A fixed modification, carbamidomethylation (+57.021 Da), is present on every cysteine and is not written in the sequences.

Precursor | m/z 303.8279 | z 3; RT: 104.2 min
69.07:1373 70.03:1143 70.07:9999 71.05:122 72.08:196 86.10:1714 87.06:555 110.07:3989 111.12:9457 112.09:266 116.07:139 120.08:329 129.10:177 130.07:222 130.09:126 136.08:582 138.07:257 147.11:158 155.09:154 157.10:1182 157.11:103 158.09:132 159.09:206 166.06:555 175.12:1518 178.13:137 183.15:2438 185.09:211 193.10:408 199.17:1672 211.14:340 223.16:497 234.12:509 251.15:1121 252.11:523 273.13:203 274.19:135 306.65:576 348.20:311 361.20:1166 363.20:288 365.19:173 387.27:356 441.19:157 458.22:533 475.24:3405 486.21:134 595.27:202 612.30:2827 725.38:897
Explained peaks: 175.12 is y1 +R, 361.20 is y2 +W, 475.24 is y3 +N, 612.30 is y4 +H, 306.65 is y4 2+, 725.38 is y5 +L, 363.20 is y5 2+, 185.09 is b2 +SP, 157.11 is y1-H2O, 158.09 is y1-NH3, 458.22 is y3-NH3, 595.27 is y4-NH3, 157.10 is a2, 183.15 is internal PL-CO, 211.14 is internal PL, 223.16 is internal LH-CO, 251.15 is internal LH, 252.11 is internal HN, 348.20 is internal PLH, 365.19 is internal LHN, 70.07 is imm P, 86.10 is imm L/I, 87.06 is imm N, 110.07 is imm H, 112.09 is imm R-NH3, 159.09 is imm W
Possible peptides:
1. SPLHNWR [confident, 98%]
Modified residues: none
Precursor error: +0.2 ppm
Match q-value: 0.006
Measured neutral mass: 908.462 Da
Residues whose order the peaks leave open: S1-P2

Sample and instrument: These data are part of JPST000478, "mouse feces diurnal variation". The sample derives from Mus musculus. Fecal metaproteome; shotgun LC-MS/MS on a Q Exactive. Sample conditions: material: feces. The digest was prepared with trypsin. The mass spectrometer was Q Exactive.